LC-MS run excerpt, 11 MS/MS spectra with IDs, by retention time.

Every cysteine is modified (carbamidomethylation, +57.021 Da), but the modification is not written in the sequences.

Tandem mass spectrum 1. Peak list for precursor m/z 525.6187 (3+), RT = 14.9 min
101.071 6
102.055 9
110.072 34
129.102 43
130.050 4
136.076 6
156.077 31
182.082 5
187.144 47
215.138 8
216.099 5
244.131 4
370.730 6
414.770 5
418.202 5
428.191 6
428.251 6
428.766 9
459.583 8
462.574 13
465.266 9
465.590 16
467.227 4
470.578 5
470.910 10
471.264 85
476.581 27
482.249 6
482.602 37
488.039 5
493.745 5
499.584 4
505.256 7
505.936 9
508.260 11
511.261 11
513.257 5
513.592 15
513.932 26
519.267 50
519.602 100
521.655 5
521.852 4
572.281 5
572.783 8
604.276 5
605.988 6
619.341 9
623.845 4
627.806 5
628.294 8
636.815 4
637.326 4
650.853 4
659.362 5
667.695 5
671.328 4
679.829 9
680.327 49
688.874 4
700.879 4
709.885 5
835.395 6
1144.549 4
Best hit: EARVRKPAEAERY
Match probability: 0.90
Theoretical neutral mass: 1573.8325 Da; Precursor mass error: +1.1 ppm; Bond coverage: 6 of 12
Annotated peaks: 102.06 -> a1, 136.08 -> Y immonium, 182.08 -> y1, 370.73 -> b6^2+, 418.20 -> y7^2+, 467.23 -> y3, 482.25 -> y8^2+, 482.60 -> y12^3+, 619.34 -> b11^2+, 688.87 -> b12-NH3^2+, 835.40 -> y7

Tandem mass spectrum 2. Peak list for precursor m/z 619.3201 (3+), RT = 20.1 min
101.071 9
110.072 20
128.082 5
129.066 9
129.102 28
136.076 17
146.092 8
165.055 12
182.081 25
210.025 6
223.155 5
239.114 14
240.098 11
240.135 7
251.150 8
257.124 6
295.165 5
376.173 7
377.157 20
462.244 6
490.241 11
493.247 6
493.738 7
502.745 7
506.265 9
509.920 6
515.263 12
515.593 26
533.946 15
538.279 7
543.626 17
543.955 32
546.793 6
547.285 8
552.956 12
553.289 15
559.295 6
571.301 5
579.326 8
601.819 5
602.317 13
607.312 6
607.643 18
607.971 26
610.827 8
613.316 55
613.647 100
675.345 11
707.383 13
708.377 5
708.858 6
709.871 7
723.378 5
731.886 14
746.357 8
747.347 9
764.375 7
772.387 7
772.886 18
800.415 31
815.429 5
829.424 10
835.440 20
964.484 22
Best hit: QQHLEQKEQQRQIY
Match probability: 0.99
Theoretical neutral mass: 1854.9337 Da; Precursor mass error: +2.6 ppm; Bond coverage: 11 of 13
Annotated peaks: 101.07 -> a1, 110.07 -> H immonium, 136.08 -> Y immonium, 182.08 -> y1, 223.16 -> internal HL-CO, 239.11 -> b2-H2O, 240.10 -> b2-NH3, 251.15 -> internal HL, 257.12 -> b2, 295.17 -> y2, 376.17 -> b3-H2O, 377.16 -> b3-NH3, 490.24 -> b4-NH3, 502.75 -> b8-NH3^2+, 533.95 -> y12^3+, 538.28 -> y8-NH3^2+, 546.79 -> y8^2+, 579.33 -> y4, 601.82 -> y9-H2O^2+, 610.83 -> y9^2+, 613.32 -> parent-H2O^3+, 613.65 -> parent-NH3^3+, 675.35 -> y10^2+, 707.38 -> y5, 708.86 -> b11-NH3^2+, 723.38 -> y11-NH3^2+, 731.89 -> y11^2+, 746.36 -> b6-H2O, 747.35 -> b6-NH3, 764.38 -> b6, 772.39 -> b12-H2O^2+, 772.89 -> b12-NH3^2+, 800.42 -> y12^2+, 829.42 -> b13-NH3^2+, 835.44 -> y6, 964.48 -> y7

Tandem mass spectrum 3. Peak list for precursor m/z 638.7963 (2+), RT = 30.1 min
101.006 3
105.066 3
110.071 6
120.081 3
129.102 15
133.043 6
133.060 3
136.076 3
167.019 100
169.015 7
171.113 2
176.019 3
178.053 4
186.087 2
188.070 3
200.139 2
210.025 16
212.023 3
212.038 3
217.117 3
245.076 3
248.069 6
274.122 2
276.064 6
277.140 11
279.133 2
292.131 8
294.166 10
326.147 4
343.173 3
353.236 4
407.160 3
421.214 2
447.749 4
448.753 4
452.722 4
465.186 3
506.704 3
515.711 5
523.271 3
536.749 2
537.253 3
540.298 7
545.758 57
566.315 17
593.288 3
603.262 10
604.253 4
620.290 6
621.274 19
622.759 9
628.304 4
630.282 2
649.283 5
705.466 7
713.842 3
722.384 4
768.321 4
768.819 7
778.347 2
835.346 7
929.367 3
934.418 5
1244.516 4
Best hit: ADRVGEGRACW
Match probability: 0.99
Theoretical neutral mass: 1275.5779 Da; Precursor mass error: +0.2 ppm; Bond coverage: 6 of 10
Annotated peaks: 133.04 -> C(cam) immonium, 326.15 -> b3-NH3, 343.17 -> b3, 421.21 -> b8^2+, 536.75 -> b10^2+, 537.25 -> y9-NH3^2+, 545.76 -> y9^2+, 628.30 -> b6, 630.28 -> parent-NH3^2+, 649.28 -> y5, 835.35 -> y7, 934.42 -> y8

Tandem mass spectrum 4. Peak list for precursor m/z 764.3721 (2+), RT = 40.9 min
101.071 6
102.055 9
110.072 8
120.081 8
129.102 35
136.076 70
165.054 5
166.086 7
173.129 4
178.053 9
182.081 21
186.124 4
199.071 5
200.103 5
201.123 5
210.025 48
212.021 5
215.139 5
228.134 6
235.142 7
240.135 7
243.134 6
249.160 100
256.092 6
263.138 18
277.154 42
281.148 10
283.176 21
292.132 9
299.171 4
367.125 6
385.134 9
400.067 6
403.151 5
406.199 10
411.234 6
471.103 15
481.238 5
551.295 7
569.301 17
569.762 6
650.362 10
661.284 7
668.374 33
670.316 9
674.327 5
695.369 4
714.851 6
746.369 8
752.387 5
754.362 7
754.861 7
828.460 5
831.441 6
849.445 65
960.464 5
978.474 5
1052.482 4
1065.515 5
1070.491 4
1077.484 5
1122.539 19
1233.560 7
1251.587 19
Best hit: YIEGSEPGKQGTVY
Match probability: 0.99
Theoretical neutral mass: 1526.7253 Da; Precursor mass error: +2.9 ppm; Bond coverage: 10 of 13
Annotated peaks: 101.07 -> Q immonium, 102.06 -> E immonium, 136.08 -> Y immonium, 173.13 -> internal TV-CO, 182.08 -> y1, 186.12 -> internal GK, 201.12 -> internal TV, 215.14 -> internal IE-CO, 243.13 -> internal IE, 249.16 -> a2, 263.14 -> y2-H2O, 277.15 -> b2, 281.15 -> y2, 283.18 -> internal PGK, 406.20 -> b3, 411.23 -> internal PGKQ, 481.24 -> b9^2+, 569.30 -> internal PGKQGT, 661.28 -> b6-H2O, 674.33 -> y13-NH3^2+, 695.37 -> y6, 752.39 -> y7, 831.44 -> y8-H2O, 849.45 -> y8, 960.46 -> y9-H2O, 978.47 -> y9, 1065.52 -> y10, 1122.54 -> y11, 1233.56 -> y12-H2O, 1251.59 -> y12

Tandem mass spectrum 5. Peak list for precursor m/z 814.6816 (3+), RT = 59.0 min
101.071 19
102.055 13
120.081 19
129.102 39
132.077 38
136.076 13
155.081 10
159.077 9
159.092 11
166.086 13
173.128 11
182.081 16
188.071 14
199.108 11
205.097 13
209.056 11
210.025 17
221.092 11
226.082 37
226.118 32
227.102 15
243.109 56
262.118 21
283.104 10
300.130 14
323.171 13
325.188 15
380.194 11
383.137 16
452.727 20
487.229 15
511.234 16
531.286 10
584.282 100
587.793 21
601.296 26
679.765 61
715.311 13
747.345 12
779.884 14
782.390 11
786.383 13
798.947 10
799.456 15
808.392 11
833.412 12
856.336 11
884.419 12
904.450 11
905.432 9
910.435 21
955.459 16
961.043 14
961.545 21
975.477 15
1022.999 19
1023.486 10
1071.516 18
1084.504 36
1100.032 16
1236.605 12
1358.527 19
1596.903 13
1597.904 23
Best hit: ASGEKQPWAEPEEM[Oxidation]SEEKCGF
Match probability: 0.90
Theoretical neutral mass: 2441.0151 Da; Precursor mass error: +3.2 ppm; Bond coverage: 9 of 20
Annotated peaks: 101.07 -> Q immonium, 102.06 -> E immonium, 120.08 -> F immonium, 159.08 -> b2, 159.09 -> W immonium, 166.09 -> y1, 205.10 -> y2-H2O, 383.14 -> y3, 511.23 -> y4, 601.30 -> b6, 679.77 -> y11^2+, 856.34 -> y7, 884.42 -> b8, 955.46 -> b9, 1084.50 -> b10, 1358.53 -> y11

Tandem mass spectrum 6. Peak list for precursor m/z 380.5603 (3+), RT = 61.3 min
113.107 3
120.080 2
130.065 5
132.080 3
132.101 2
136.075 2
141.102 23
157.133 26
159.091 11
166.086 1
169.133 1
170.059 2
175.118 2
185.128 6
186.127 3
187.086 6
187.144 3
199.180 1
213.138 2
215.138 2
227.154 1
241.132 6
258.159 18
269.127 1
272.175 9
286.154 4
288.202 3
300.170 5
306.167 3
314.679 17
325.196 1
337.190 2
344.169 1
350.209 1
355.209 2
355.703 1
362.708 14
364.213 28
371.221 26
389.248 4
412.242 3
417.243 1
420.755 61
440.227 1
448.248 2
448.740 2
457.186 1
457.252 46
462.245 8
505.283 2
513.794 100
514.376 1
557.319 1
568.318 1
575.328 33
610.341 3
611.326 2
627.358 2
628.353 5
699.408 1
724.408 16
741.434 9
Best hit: IWVPARERL
Match probability: 0.99
Theoretical neutral mass: 1138.6611 Da; Precursor mass error: -1.8 ppm; Bond coverage: 6 of 8
Annotated peaks: 132.10 -> y1, 159.09 -> W immonium, 258.16 -> internal WV-CO, 272.18 -> a2, 286.15 -> internal WV, 288.20 -> y2, 300.17 -> b2, 325.20 -> internal PAR, 362.71 -> y6-NH3^2+, 371.22 -> y6^2+, 412.24 -> y7-NH3^2+, 417.24 -> y3, 420.76 -> y7^2+, 505.28 -> y8-NH3^2+, 513.79 -> y8^2+, 610.34 -> internal PARER, 627.36 -> y5-NH3, 724.41 -> y6-NH3, 741.43 -> y6

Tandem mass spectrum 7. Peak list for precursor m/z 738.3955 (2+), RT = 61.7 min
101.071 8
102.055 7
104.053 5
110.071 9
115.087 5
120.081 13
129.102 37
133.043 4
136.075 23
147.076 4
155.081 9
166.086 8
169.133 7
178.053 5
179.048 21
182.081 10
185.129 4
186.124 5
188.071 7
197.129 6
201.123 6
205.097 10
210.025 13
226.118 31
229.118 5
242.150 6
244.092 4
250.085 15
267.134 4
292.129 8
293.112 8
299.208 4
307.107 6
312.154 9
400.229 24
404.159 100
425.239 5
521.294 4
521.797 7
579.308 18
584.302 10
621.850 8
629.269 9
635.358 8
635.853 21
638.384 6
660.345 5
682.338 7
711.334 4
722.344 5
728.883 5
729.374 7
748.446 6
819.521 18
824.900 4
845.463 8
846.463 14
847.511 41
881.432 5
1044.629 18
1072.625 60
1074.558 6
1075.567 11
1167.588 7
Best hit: GVPRPQLVPQPGAC
Match probability: 0.99
Theoretical neutral mass: 1474.7715 Da; Precursor mass error: +3.4 ppm; Bond coverage: 8 of 13
Annotated peaks: 101.07 -> Q immonium, 129.10 -> a2, 133.04 -> C(cam) immonium, 155.08 -> internal PG, 169.13 -> internal VP-CO, 179.05 -> y1, 197.13 -> internal VP, 226.12 -> internal PQ, 242.15 -> internal QL, 250.09 -> y2, 307.11 -> y3, 404.16 -> y4, 629.27 -> y6, 635.36 -> b6, 660.35 -> y12^2+, 748.45 -> b7, 819.52 -> a8, 847.51 -> b8, 1044.63 -> a10, 1072.63 -> b10

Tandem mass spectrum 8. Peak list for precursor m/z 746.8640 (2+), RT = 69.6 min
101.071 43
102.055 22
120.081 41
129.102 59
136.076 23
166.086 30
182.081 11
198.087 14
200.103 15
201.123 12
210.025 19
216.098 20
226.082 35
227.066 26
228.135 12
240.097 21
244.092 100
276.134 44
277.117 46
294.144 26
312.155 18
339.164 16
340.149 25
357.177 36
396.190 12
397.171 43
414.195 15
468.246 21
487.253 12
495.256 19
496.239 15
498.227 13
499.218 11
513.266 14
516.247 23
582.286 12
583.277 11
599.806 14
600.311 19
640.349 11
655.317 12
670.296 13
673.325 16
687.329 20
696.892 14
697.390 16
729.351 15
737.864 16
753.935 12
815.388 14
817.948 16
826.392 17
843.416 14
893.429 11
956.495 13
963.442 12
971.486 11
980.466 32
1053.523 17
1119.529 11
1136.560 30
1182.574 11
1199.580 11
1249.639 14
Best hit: QDIGVSKDLNEQF
Match probability: 0.99
Theoretical neutral mass: 1491.7205 Da; Precursor mass error: -4.7 ppm; Bond coverage: 9 of 12
Annotated peaks: 101.07 -> a1, 102.06 -> E immonium, 120.08 -> F immonium, 166.09 -> y1, 216.10 -> a2, 226.08 -> b2-H2O, 227.07 -> b2-NH3, 228.14 -> internal LN, 244.09 -> b2, 276.13 -> y2-H2O, 277.12 -> y2-NH3, 294.14 -> y2, 339.16 -> b3-H2O, 340.15 -> b3-NH3, 357.18 -> b3, 396.19 -> b4-H2O, 397.17 -> b4-NH3, 414.20 -> b4, 495.26 -> b5-H2O, 496.24 -> b5-NH3, 513.27 -> b5, 582.29 -> b6-H2O, 583.28 -> b6-NH3, 655.32 -> b12-H2O^2+, 737.86 -> parent-H2O^2+, 826.39 -> b8-NH3, 843.42 -> b8, 893.43 -> y7, 956.50 -> b9, 963.44 -> y8-NH3, 980.47 -> y8, 1053.52 -> b10-NH3, 1119.53 -> y10-NH3, 1136.56 -> y10, 1182.57 -> b11-NH3, 1199.58 -> b11, 1249.64 -> y11

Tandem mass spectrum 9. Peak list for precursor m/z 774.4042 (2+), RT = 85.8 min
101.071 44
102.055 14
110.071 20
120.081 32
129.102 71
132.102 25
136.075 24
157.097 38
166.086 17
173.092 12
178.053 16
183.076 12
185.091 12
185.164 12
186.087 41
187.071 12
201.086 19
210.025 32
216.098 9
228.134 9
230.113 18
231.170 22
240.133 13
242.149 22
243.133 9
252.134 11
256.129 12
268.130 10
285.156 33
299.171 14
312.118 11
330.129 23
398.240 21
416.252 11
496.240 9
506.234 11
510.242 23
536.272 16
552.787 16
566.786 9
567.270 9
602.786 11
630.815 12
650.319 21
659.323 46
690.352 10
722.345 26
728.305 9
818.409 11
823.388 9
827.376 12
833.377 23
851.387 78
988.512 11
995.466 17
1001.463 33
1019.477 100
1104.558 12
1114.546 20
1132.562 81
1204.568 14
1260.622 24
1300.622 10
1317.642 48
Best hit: EAELAAHEPAIQGVL
Match probability: 0.99
Theoretical neutral mass: 1546.7991 Da; Precursor mass error: -3.4 ppm; Bond coverage: 9 of 14
Annotated peaks: 101.07 -> Q immonium, 102.06 -> a1, 110.07 -> H immonium, 129.10 -> internal GV-CO, 132.10 -> y1, 157.10 -> internal GV, 173.09 -> a2, 183.08 -> b2-H2O, 186.09 -> internal QG, 201.09 -> b2, 231.17 -> y2, 242.15 -> internal IQ, 243.13 -> internal EL, 285.16 -> internal QGV, 299.17 -> internal IQG, 312.12 -> b3-H2O, 330.13 -> b3, 398.24 -> y4-H2O, 416.25 -> y4, 496.24 -> b5-H2O, 510.24 -> b10^2+, 566.79 -> b11^2+, 630.82 -> b12^2+, 650.32 -> b13-H2O^2+, 659.32 -> b13^2+, 722.35 -> b7, 823.39 -> a8, 833.38 -> b8-H2O, 851.39 -> b8, 1001.46 -> b10-H2O, 1019.48 -> b10, 1114.55 -> b11-H2O, 1132.56 -> b11, 1260.62 -> b12, 1300.62 -> b13-NH3, 1317.64 -> b13

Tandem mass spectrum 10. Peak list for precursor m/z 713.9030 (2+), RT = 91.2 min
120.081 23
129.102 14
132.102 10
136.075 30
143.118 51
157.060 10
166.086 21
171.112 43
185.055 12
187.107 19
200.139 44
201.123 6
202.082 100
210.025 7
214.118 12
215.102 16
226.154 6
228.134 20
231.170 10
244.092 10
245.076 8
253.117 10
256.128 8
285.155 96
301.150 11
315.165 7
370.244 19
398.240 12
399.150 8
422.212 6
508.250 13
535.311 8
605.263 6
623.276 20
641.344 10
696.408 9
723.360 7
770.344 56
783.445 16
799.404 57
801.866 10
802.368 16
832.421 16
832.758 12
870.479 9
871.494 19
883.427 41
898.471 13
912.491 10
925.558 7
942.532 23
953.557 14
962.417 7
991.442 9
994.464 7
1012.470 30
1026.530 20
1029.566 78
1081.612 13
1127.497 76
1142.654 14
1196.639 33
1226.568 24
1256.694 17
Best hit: AVNISAARGLQDVL
Match probability: 0.99
Theoretical neutral mass: 1425.7940 Da; Precursor mass error: -1.8 ppm; Bond coverage: 10 of 13
Annotated peaks: 132.10 -> y1, 143.12 -> a2, 171.11 -> b2, 231.17 -> y2, 285.16 -> b3, 315.17 -> internal NIS, 370.24 -> a4, 398.24 -> b4, 783.45 -> b8, 871.49 -> y8, 925.56 -> a10, 942.53 -> y9, 953.56 -> b10, 1029.57 -> y10, 1081.61 -> b11, 1142.65 -> y11, 1196.64 -> b12, 1256.69 -> y12

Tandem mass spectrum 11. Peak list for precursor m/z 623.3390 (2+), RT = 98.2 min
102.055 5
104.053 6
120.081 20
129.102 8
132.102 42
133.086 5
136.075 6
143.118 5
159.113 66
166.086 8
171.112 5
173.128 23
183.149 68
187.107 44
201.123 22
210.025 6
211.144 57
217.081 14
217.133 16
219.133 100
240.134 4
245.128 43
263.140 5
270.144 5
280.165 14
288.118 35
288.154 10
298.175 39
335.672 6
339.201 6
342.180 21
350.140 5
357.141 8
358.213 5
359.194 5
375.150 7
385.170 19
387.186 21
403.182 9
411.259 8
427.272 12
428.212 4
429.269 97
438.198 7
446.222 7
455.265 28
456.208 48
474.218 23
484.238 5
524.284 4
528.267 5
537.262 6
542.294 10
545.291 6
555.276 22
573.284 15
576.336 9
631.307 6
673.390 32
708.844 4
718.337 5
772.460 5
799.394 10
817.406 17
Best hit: SVTDAVPFPISL
Match probability: 0.99
Theoretical neutral mass: 1244.6653 Da; Precursor mass error: -1.4 ppm; Bond coverage: 9 of 11
Annotated peaks: 120.08 -> F immonium, 132.10 -> y1, 143.12 -> internal AV-CO, 159.11 -> a2, 171.11 -> internal AV, 183.15 -> internal PI-CO, 187.11 -> b2, 201.12 -> y2-H2O, 211.14 -> internal PI, 217.08 -> internal TD, 217.13 -> internal PF-CO, 219.13 -> y2, 245.13 -> internal PF, 270.14 -> b3-H2O, 280.17 -> internal PIS-H2O, 288.12 -> internal TDA, 288.15 -> b3, 298.18 -> internal PIS, 342.18 -> internal PFP, 358.21 -> internal FPI, 385.17 -> b4-H2O, 387.19 -> internal VTDA, 403.18 -> b4, 411.26 -> y4-H2O, 429.27 -> y4, 446.22 -> a5, 455.27 -> internal PFPI, 456.21 -> b5-H2O, 474.22 -> b5, 542.29 -> internal PFPIS, 545.29 -> a6, 555.28 -> b6-H2O, 573.28 -> b6, 576.34 -> y5, 673.39 -> y6, 772.46 -> y7, 799.39 -> b8-H2O, 817.41 -> b8

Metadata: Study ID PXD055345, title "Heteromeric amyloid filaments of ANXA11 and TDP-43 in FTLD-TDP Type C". The analysed material came from Homo sapiens. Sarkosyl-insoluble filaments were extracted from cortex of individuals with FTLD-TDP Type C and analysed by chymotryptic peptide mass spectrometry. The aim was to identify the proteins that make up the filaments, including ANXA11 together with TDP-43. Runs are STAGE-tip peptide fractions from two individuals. Conditions of this sample: material: prefrontal cortex, sarkosyl-insoluble filament extract; clinical group: FTLD-TDP type C; extract: sarkosyl-insoluble, chymotrypsin digest; fraction: 1. Enzymatic digestion was performed using chymotrypsin. Spectra were acquired by HCD fragmentation; the instrument was Q Exactive Plus.